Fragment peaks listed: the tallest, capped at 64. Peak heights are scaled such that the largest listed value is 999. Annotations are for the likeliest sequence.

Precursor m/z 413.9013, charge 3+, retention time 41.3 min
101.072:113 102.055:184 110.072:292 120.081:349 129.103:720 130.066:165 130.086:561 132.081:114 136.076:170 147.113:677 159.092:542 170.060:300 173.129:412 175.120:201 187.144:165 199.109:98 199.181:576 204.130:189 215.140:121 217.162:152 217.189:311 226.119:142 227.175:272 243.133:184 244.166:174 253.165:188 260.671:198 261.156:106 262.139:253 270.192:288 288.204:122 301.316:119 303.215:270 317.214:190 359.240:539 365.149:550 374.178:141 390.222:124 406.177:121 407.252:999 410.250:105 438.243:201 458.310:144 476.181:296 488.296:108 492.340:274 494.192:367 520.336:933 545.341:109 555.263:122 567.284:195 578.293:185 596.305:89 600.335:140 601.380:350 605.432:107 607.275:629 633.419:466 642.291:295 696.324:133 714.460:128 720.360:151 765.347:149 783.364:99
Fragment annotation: 147.113 -> y1 +K; 262.139 -> y2 +D; 365.149 -> y3 +C; 494.192 -> y4 +E; 607.275 -> y5 +L; 720.360 -> y6 +L; 270.192 -> b2 +LR; 407.252 -> b3 +H; 204.130 -> b3++; 520.336 -> b4 +L; 260.671 -> b4++; 633.419 -> b5 +L; 317.214 -> b5++; 129.103 -> y1-H2O; 130.086 -> y1-NH3; 476.181 -> y4-H2O; 253.165 -> b2-NH3; 390.222 -> b3-NH3; 492.340 -> a4; 199.181 -> int(LL-CO); 215.140 -> int(LE-CO); 227.175 -> int(LL); 243.133 -> int(LE); 102.055 -> immonium E; 110.072 -> immonium H
ID: LRHLLLECDK
Confidence in the match: 99%
Intensity explained: 56%
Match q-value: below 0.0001
Protein: NACHT and WD repeat domain-containing protein 2 (Nwd2, Q6P5U7)
Residues: 928-937
Order taken from the database: L1-R2

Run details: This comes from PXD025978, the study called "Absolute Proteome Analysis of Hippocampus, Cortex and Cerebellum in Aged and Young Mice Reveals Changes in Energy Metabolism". Derived from Mus musculus. Experimental condition: strain: C57BL/10J; extract: SDS lysate, MED FASP LysC and trypsin digest. Cleavage enzyme: trypsin. Tandem mass spectra were obtained on Q Exactive HF by means of HCD fragmentation.